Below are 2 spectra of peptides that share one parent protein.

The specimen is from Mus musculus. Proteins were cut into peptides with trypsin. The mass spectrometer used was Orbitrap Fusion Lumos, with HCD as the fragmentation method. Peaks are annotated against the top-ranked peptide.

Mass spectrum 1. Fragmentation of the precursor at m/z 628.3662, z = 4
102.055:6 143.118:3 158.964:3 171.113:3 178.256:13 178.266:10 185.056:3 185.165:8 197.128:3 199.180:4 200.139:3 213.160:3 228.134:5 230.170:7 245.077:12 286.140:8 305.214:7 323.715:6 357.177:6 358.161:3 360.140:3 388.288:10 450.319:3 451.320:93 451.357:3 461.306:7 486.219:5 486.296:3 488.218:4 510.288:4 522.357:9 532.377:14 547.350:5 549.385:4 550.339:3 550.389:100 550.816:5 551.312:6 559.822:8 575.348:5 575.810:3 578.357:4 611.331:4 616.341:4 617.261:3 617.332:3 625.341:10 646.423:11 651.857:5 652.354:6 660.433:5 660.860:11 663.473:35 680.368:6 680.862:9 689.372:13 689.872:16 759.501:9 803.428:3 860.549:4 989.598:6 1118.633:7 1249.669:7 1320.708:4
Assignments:
  102.055 E immonium
  143.118 GL-CO internal
  171.113 GL internal
  185.165 IV-CO internal
  200.139 NL-CO internal
  213.160 IV internal
  228.134 NL internal
  245.077 DE internal
  286.140 GLD internal
  305.214 tag ion
  323.715 b3++
  357.177 AGLD internal
  358.161 LDE internal
  360.140 TEE internal
  451.320 y1
  486.296 b6-H2O++
  532.377 b2
  547.350 K[+304.2071]N internal
  550.389 y2
  550.816 b7-H2O++
  551.312 b7-NH3++
  559.822 b7++
  616.341 b8-H2O++
  625.341 b8++
  646.423 b3
  651.857 b9-H2O++
  652.354 b9-NH3++
  660.433 K[+304.2071]NL internal
  660.860 b9++
  663.473 y3
  680.368 b10-H2O++
  680.862 b10-NH3++
  689.372 b10++
  689.872 b10++ M+1
  759.501 b4
  803.428 b12++
  860.549 b5
  989.598 b6
  1118.633 b7
  1249.669 b8
  1320.708 b9
Possible sequences:
#1 VK[+304.2071]NLTEEMAGLDEIIVK[+304.2071] 0.99

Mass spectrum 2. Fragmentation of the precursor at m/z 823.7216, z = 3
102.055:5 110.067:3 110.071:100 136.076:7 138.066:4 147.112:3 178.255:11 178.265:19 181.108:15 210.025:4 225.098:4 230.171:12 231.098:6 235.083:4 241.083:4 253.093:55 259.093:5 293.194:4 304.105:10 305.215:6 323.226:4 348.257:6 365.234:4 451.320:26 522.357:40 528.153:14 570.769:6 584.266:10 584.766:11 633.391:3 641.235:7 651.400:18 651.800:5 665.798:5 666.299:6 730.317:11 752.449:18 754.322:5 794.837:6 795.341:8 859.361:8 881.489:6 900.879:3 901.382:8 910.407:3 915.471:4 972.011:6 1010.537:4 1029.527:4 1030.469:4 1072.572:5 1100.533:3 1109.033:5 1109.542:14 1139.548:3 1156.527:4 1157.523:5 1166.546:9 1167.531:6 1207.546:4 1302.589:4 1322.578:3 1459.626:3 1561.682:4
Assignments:
  102.055 E immonium
  110.071 H immonium
  136.076 Y immonium
  225.098 a2
  231.098 ET internal
  235.083 b2-H2O
  241.083 EE-H2O internal
  253.093 b2
  259.093 EE internal
  305.215 tag ion
  451.320 y1
  522.357 y2
  528.153 b4
  584.266 b9++
  584.766 b9++ M+1
  633.391 y3-H2O
  641.235 b5
  651.400 y3
  665.798 b10++
  666.299 b10++ M+1
  730.317 b11++
  752.449 y4
  754.322 b6
  794.837 b12++
  795.341 b12++ M+1
  859.361 b13++
  881.489 y5
  900.879 b14-H2O++
  901.382 b14-NH3++
  1010.537 y6
  1100.533 y15-NH3++
  1109.033 y15++
  1166.546 y16++
  1167.531 b9
  1459.626 b11
Possible sequences:
#1 HDC[+57.0215]DLLREQYEEETEAK[+304.2071] 0.99

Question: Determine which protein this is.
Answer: Myosin-7 (Myh7, Q91Z83).